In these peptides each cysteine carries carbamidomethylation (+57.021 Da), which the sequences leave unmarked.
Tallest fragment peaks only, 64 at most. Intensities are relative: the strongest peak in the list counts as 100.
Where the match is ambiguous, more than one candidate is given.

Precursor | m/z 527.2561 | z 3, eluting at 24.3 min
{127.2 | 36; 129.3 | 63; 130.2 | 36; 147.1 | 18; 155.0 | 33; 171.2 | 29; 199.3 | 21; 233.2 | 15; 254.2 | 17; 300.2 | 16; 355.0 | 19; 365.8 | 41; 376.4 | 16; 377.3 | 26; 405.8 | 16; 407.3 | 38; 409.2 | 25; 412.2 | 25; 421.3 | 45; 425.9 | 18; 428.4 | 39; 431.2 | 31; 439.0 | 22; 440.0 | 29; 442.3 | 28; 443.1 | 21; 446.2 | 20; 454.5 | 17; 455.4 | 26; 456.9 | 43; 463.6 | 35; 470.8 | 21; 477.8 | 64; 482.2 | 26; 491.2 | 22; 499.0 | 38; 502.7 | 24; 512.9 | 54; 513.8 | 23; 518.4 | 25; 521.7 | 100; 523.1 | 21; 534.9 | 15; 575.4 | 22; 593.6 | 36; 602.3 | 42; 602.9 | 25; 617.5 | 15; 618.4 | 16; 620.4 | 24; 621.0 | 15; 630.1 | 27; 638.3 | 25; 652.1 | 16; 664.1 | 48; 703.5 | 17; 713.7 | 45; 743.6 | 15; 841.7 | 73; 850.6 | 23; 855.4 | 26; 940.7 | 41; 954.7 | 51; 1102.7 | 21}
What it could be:
* GPVSHGSEVHTDVMK	0.99
Modified residues: none
Chemical formula: C66H106N20O23S
Theoretical neutral mass: 1578.7460 Da
Precursor mass error: +0.3 ppm
Backbone bonds with an ion: 9 of 14
Organism: Methylorubrum extorquens
Neutral mass: 1578.746 Da
Peptide ends: one end was not made by the enzyme
Residues whose order the peaks leave open: G1-P2, H5-G6, S7-E8, H10-D12
Peak assignments:
664.1  y12^2+
713.7  y13^2+
602.3  b12^2+
365.8  y6^2+
155.0  b2
377.3  y3
620.4  y11^2+
523.1  y9^2+
147.1  y1
425.9  b9^2+
254.2  b3
376.4  b8^2+
652.1  b13^2+

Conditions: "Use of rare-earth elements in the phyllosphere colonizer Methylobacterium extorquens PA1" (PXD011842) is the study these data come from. In terms of species, the sample is from Methylorubrum extorquens PA1. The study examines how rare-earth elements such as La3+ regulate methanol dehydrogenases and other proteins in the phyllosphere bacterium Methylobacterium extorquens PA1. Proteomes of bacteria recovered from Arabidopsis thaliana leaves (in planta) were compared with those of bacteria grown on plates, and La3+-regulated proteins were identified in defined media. Conditions of this sample: strain: PA1; material: bacterial cells. Digestion: trypsin. Tandem mass spectra were obtained on Orbitrap Fusion by means of HCD fragmentation. Fragments were measured at unit resolution, so match them within 0.5 m/z.